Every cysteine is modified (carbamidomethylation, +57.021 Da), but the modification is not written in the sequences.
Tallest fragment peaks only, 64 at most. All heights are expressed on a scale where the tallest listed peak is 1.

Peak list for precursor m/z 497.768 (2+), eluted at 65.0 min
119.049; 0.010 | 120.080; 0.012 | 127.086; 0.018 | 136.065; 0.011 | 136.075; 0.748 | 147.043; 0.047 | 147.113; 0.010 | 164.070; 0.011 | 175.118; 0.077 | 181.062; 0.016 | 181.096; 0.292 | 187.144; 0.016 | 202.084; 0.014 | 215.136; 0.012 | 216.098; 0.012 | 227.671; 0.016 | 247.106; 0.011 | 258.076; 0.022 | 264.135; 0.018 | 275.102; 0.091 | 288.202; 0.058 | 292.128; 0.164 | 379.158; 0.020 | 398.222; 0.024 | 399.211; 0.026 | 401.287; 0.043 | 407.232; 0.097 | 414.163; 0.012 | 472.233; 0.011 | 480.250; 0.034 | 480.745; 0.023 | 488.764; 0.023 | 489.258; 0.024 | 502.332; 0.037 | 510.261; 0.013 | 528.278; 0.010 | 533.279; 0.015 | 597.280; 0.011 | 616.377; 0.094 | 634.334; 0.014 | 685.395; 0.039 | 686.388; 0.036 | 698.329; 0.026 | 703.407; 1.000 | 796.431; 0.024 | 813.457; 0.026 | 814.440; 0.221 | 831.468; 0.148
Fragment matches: 175.118 y1+; 288.202 y2+; 401.287 y3+; 502.332 y4+; 616.377 y5+; 703.407 y6+; 831.468 y7+; 292.128 b2+; 379.158 b3+; 685.395 y6-H2O+; 686.388 y6-NH3+; 813.457 y7-H2O+; 814.440 y7-NH3+; 407.232 y7-H2O++; 275.102 b2-NH3+; 264.135 a2+; 488.764 p-H2O++; 489.258 p-NH3++; 187.144 int(TI-CO); 215.136 int(TI); 216.098 int(QS); 136.075 imm. Y
Possible identities:
* YQSNTILR: confident
Protein's organism: Homo sapiens; Precursor neutral mass: 993.521 Da

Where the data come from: The sample analysed here came from Homo sapiens. Proteomic analysis of colon biopsy tissue from ulcerative colitis patients, comparing responders and non-responders to infliximab, and severe versus mild disease without infliximab history. The aim is to identify candidate drug targets and predictors of non-response to infliximab. Sample conditions: material: colon biopsy tissue; clinical group: severe ulcerative colitis; treatment: none (no infliximab history). The protease here was trypsin. Fragment spectra were generated by HCD and measured on Orbitrap Exploris 480.